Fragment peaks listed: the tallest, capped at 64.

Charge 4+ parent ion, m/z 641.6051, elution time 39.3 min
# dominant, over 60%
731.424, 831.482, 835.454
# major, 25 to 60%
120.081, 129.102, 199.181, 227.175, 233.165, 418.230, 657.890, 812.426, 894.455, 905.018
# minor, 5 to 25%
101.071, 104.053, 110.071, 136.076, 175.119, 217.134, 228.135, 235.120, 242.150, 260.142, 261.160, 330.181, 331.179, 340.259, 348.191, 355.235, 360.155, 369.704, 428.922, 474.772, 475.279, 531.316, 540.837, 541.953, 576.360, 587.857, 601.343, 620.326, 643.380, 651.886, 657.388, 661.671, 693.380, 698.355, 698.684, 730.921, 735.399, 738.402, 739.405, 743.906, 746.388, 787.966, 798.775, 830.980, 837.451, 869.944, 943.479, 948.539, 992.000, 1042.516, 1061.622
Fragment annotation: 331.18 (y(6)^2+); 620.33 (y(11)^2+); 812.43 (y(15)^2+); 541.95 (y(15)^3+); 869.94 (y(16)^2+); 943.48 (y(17)^2+); 992.00 (y(18)^2+); 661.67 (y(18)^3+); 227.18 (b(2)); 340.26 (b(3)); 129.10 (y(1)-H2O); 199.18 (a(2)); 355.24 (internal LIQ); 360.16 (internal PFD); 101.07 (immonium Q); 110.07 (immonium H); 120.08 (immonium F)
Proposed peptide: LILIQPFDPSTVHDIGRAINESK (0.90)
Mods: none; Calculated monoisotopic mass: 2562.3806 Da; Mass error: +4.2 ppm; Residues the ladder does not order: I4-Q5, P9-V12, H13-R17, A18-K23

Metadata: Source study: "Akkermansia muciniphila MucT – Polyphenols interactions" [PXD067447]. The sample originates from Akkermansia muciniphila ATCC BAA-835. The digest was prepared with trypsin. Acquisition details: instrument Orbitrap Exploris 480, fragmentation HCD.